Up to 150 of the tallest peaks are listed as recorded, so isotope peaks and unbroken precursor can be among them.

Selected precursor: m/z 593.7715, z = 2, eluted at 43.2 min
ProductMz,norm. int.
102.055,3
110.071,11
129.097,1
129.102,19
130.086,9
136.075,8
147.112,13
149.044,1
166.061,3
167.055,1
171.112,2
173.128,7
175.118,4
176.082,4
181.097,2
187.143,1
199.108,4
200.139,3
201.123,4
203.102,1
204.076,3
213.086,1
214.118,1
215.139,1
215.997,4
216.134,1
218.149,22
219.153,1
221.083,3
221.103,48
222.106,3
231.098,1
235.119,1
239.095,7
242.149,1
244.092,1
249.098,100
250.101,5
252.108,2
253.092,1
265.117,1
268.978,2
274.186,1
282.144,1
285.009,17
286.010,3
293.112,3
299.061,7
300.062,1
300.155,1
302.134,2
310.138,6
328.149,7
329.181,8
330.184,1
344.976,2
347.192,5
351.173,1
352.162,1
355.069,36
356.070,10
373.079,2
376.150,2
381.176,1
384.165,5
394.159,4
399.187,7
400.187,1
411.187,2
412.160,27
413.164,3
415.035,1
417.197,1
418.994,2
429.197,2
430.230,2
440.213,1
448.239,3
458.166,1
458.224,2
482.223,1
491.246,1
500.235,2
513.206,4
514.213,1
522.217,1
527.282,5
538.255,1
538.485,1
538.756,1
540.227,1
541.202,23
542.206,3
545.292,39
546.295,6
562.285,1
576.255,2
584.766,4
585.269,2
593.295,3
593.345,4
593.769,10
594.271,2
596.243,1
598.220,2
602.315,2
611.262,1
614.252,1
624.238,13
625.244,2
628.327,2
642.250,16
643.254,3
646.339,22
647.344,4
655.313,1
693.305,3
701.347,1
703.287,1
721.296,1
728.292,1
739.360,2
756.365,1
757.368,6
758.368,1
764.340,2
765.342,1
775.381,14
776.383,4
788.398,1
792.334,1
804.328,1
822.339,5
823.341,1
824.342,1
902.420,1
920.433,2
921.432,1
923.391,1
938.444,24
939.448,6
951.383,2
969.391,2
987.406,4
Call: (pyro)-QHYETPTEAK, 0.99
PTMs: cyclisation to pyroglutamate on the N-terminus | Elemental formula: C52H75N13O19 | Monoisotopic mass: 1185.5302 Da | Error: -1.5 ppm | Explained intensity: 76% | Bond coverage: 9 of 9 | Measured neutral mass: 1185.528 Da | Order not fixed by the main ion series: none
Peak annotations:
- 102.06: imm E
- 110.07: imm H
- 129.10: y1-H2O
- 130.09: y1-NH3
- 136.08: imm Y
- 147.11: y1
- 171.11: int. TP-CO
- 181.10: int. TP-H2O
- 199.11: int. TP
- 200.14: y2-H2O
- 201.12: y2-NH3
- 203.10: int. ET-CO
- 213.09: int. ET-H2O
- 218.15: y2
- 219.15: y2+i
- 221.10: a2
- 222.11: a2+i
- 231.10: int. ET
- 249.10: b2
- 250.10: b2+i
- 265.12: int. YE-CO
- 282.14: int. TPT-H2O
- 293.11: int. YE
- 300.16: int. TPT
- 302.13: int. TEA
- 310.14: int. ETP-H2O
- 328.15: int. ETP
- 329.18: y3-H2O
- 330.18: y3-H2O+i
- 347.19: y3
- 376.15: int. YET-H2O
- 384.17: a3
- 394.16: int. YET
- 399.19: int. PTEA
- 400.19: int. PTEA+i
- 412.16: b3
- 413.16: b3+i
- 429.20: int. ETPT
- 430.23: y4-H2O
- 448.24: y4
- 513.21: a4
- 514.21: a4+i
- 527.28: y5-H2O
- 538.26: y9(2+)
- 538.76: y9(2+)+i
- 541.20: b4
- 542.21: b4+i
- 545.29: y5
- 546.30: y5+i
- 584.77: p-H2O(2+)
- 585.27: p-H2O(2+)+i
- 593.77: p(2+)
- 594.27: p(2+)+i
- 614.25: a5
- 624.24: b5-H2O
- 625.24: b5-H2O+i
- 628.33: y6-H2O
- 642.25: b5
- 643.25: b5+i
- 646.34: y6
- 647.34: y6+i
- 721.30: b6-H2O
- 757.37: y7-H2O
- 758.37: y7-H2O+i
- 775.38: y7
- 776.38: y7+i
- 822.34: b7-H2O
- 823.34: b7-H2O+i
- 920.43: y8-H2O
- 921.43: y8-H2O+i
- 938.44: y8
- 939.45: y8+i
- 951.38: b8-H2O
- 969.39: b8

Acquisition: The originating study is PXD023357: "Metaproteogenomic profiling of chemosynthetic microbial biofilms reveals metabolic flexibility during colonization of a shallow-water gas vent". Metaproteogenomic study of filamentous chemosynthetic microbial biofilms at a shallow-water CO2/H2S gas vent, comparing a young biofilm (grown 4 days on glass slides) with an established filament community on rocks. One sample of each stage was analysed by label-free metaproteomics, with metagenomes used for protein identification. The digesting enzyme was trypsin.